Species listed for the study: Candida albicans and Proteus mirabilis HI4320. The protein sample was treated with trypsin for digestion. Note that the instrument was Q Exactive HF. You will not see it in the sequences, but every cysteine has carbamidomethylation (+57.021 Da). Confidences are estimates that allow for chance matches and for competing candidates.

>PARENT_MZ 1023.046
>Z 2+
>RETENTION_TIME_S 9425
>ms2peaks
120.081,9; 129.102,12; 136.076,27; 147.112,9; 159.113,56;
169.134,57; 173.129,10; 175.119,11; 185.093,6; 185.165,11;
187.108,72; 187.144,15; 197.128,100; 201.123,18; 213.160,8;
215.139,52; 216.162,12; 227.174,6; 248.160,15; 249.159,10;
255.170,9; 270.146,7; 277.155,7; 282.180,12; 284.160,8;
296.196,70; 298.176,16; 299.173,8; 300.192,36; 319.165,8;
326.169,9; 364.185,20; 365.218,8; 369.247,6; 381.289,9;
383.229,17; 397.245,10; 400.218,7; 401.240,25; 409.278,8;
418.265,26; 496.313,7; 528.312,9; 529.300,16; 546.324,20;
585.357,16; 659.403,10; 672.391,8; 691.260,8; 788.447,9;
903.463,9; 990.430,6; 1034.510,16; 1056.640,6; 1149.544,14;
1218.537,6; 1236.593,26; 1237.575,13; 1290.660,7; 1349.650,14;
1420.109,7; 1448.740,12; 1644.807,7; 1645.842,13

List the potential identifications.
SVLTPVVISN(deam)MDEIQGLTK - high

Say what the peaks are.
  147.11 y1
  248.16 y2
  418.27 y4
  546.32 y5
  659.40 y6
  788.45 y7
  903.46 y8
  1034.51 y9
  1149.54 y10
  1236.59 y11
  1349.65 y12
  1448.74 y13
  187.11 b2
  300.19 b3
  401.24 b4
  129.10 y1-H2O
  528.31 y5-H2O
  529.30 y5-NH3
  282.18 b3-H2O
  383.23 b4-H2O
  159.11 a2
  296.20 internal-PVV
  298.18 internal-TPV
  299.17 internal-IQG
  397.25 internal-TPVV
  400.22 internal-QGLT
  409.28 internal-PVVI
  496.31 internal-PVVIS

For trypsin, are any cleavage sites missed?
Zero.

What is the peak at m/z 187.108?
At m/z 187.108 the ion is b2, which denotes the first 2 residues (SV), charge 1+.

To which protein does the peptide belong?
PTS system glucose-specific EIIA component (crr, B4EZR8, Proteus mirabilis), residues 134 to 152.

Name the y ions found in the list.
y1, y2, y4, y5, y6, y7, y8, y9, y10, y11, y12 and y13.